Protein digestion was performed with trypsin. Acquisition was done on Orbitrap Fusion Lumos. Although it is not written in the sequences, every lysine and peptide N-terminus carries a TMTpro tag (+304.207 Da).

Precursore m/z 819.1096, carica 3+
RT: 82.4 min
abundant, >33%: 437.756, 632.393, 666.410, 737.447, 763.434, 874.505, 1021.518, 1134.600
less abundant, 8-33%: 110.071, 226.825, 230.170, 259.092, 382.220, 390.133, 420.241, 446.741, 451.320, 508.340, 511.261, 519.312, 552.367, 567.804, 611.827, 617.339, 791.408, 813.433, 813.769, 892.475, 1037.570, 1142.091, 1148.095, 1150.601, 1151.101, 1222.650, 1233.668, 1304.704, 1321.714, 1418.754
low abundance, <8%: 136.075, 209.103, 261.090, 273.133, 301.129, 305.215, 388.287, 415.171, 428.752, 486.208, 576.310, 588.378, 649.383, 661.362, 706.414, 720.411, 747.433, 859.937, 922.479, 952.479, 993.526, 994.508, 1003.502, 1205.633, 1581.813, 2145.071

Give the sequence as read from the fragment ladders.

Precursor m/z 819.1096, charge 3+, neutral mass 2454.307 Da.

y series, C-terminal end first, starting from the mass of water plus a proton (19.018):
y1 451.320: +432.302 = K(+304.21)
y2 552.367: +101.047 = T
y3 666.410: +114.043 = N
y4 737.447: +71.037 = A
y5 874.505: +137.058 = H
y6 1037.570: +163.065 = Y
y8 1222.650: +185.080 = a gap that may be A + N, or G + Q (this step gives no order)
y9 1321.714: +99.064 = V
Last y ion to MH+: 1133.60 = unidentified residues

b series from the N-terminal end, starting value H+ (1.007):
b1 420.241: +419.234 = D with the terminal +304.21
b2 519.312: +99.071 = V
b3 632.393: +113.081 = L/I
b4 763.434: +131.041 = M
b5 892.475: +129.041 = E
b6 1021.518: +129.043 = E
b7 1134.600: +113.082 = L/I
b8 1233.668: +99.068 = V
b9 1304.704: +71.036 = A
b10 1418.754: +114.050 = N
b11 1581.813: +163.059 = Y

The matching sequence is DVLMEEIVANYHANTK, which has a calculated mass of 2454.307 Da. The masses do not tell L from I, so that choice is not read from the ladders.

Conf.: confident
Ion assignments: 110.071 immonium H; 136.075 immonium Y; 209.103 int HA; 259.092 int EE; 261.090 int ME; 273.133 int YH-CO; 301.129 int YH; 305.215 intact tag; 390.133 int MEE; 415.171 int NYH; 420.241 b1; 428.752 y5-H2O^2; 437.756 y5^2; 451.320 y1; 486.208 int ANYH; 519.312 b2; 552.367 y2; 576.310 y7^2; 611.827 y8^2; 632.393 b3; 649.383 y3-NH3; 661.362 y9^2; 666.410 y3; 737.447 y4; 763.434 b4; 813.433 p-NH3^3; 813.769 p-NH3^3 M+1; 859.937 b12^2; 874.505 y5; 892.475 b5; 952.479 b14^2; 993.526 a6; 1003.502 b6-H2O; 1021.518 b6; 1037.570 y6; 1134.600 b7; 1222.650 y8; 1233.668 b8; 1304.704 b9; 1321.714 y9; 1418.754 b10; 1581.813 b11